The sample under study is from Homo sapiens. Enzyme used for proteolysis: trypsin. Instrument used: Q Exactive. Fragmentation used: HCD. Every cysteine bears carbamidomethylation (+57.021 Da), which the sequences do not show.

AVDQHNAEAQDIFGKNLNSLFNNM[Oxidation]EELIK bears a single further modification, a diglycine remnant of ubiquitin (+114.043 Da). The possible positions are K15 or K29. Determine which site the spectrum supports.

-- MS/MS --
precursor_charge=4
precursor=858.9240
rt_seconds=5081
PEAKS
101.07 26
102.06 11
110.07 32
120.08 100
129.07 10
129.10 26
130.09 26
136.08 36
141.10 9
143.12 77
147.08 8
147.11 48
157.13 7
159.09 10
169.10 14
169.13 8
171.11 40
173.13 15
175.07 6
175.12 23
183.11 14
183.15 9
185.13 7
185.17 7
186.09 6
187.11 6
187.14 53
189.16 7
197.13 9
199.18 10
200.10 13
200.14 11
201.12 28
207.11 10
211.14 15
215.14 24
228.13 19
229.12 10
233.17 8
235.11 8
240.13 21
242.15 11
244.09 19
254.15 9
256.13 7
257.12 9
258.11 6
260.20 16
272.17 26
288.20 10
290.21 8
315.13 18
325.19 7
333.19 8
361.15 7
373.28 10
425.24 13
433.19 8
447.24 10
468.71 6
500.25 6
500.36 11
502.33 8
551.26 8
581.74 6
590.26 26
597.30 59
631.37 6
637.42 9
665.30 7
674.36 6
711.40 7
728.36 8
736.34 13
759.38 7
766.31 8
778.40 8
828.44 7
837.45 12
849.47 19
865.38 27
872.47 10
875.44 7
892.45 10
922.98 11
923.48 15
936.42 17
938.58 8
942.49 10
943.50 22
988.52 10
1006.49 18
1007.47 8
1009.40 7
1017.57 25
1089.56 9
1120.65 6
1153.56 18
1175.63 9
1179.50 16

Ion evidence (y1 at 147.11, y3²⁺ at 187.14 and y9 at 1153.56) fits K15, not K29. The peptide is AVDQHNAEAQDIFGK[GG]NLNSLFNNM[Oxidation]EELIK; the site is K15.

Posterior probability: 0.90
Ion assignments:
147.11,y1
260.20,y2
373.28,y3
187.14,y3²⁺
502.33,y4
631.37,y5
778.40,y6
892.45,y7
1006.49,y8
1153.56,y9
171.11,b2
551.26,b5
665.30,b6
736.34,b7
865.38,b8
433.19,b8²⁺
936.42,b9
468.71,b9²⁺
1179.50,b11
590.26,b11²⁺
129.10,y1-H2O
130.09,y1-NH3
828.44,y7-CH4SO
942.49,y8-CH4SO
1089.56,y9-CH4SO
581.74,b11-NH3²⁺
143.12,a2
315.13,internal NAE
447.24,internal FGK[GG]
101.07,imm Q
102.06,imm E
110.07,imm H
120.08,imm F